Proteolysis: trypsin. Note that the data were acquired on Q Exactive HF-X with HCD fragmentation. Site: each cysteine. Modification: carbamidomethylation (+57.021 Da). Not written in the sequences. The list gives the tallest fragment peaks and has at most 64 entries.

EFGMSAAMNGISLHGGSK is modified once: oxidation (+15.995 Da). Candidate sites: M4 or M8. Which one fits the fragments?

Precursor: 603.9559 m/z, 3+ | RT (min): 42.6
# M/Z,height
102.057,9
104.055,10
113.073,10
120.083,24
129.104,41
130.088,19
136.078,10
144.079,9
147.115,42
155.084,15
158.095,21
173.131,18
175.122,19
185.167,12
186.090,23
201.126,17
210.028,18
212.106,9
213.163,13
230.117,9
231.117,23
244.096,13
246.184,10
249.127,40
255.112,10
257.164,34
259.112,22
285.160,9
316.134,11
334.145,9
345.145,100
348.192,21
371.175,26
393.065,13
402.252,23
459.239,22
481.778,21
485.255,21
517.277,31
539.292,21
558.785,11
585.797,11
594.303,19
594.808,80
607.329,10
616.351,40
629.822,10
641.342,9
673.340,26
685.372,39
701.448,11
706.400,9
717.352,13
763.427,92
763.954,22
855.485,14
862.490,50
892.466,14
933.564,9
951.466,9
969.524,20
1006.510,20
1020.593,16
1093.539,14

Agreement with y(11)^2 at 558.785, y(12)^2 at 594.303 and y(14)^2 at 673.340 is found for M8 but not for M4. It sits on M8: EFGMSAAM(ox)NGISLHGGSK.

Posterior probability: 99%
Interpreted peaks: [(102.057, "a(1)"), (104.055, "imm(M)"), (120.083, "imm(F)"), (129.104, "y(1)-H2O"), (130.088, "y(1)-NH3"), (147.115, "y(1)"), (212.106, "internal SAA-H2O"), (230.117, "internal SAA"), (249.127, "a(2)"), (259.112, "b(2)-H2O"), (285.160, "internal NGI"), (316.134, "b(3)-H2O"), (334.145, "b(3)"), (348.192, "y(4)"), (485.255, "y(5)"), (558.785, "y(11)^2"), (594.303, "y(12)^2"), (629.822, "y(13)^2"), (641.342, "y(14)-CH4SO^2"), (673.340, "y(14)^2"), (685.372, "y(7)"), (855.485, "y(9)"), (969.524, "y(10)")]
Likely interfering peptide: LSNEFVDAGVR/2 at m/z 603.82, with y(1) 175.122, b(2) 201.126, y(4) 402.252, y(5) 517.277, y(6) 616.351, y(8) 892.466, y(9) 1006.510, y(10) 1093.539